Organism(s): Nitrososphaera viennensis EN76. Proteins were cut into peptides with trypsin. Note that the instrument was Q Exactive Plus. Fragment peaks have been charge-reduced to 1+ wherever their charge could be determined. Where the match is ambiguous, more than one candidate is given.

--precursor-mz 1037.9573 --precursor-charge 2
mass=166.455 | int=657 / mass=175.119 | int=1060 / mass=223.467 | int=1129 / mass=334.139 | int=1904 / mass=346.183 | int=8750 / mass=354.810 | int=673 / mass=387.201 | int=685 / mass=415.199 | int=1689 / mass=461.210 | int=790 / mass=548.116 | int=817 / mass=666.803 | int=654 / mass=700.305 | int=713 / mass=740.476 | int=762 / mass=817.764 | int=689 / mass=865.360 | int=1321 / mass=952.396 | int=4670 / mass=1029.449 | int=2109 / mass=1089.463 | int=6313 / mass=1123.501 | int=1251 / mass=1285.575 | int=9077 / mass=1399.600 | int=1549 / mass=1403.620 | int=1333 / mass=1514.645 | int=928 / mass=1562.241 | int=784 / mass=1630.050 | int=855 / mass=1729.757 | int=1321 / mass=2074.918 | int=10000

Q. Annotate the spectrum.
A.
175.119 y_1
346.183 y_3
461.210 y_4
865.360 y_7
952.396 y_8
1089.463 y_9
1285.575 y_11
1399.600 y_12
700.305 y_12++
1514.645 y_13
334.139 b_3
1123.501 b_10
415.199 b_4-H2O
1029.449 prec-NH3++

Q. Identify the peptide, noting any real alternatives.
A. EFGVQDNPVHSMC[+57.0215]IDGNR - 99%

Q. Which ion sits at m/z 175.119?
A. It is y_1 at m/z 175.119: the last residue (R), charge 1+.

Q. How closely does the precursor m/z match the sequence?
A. Taking 1037.9571 as the calculated m/z, the error equals +0.2 ppm.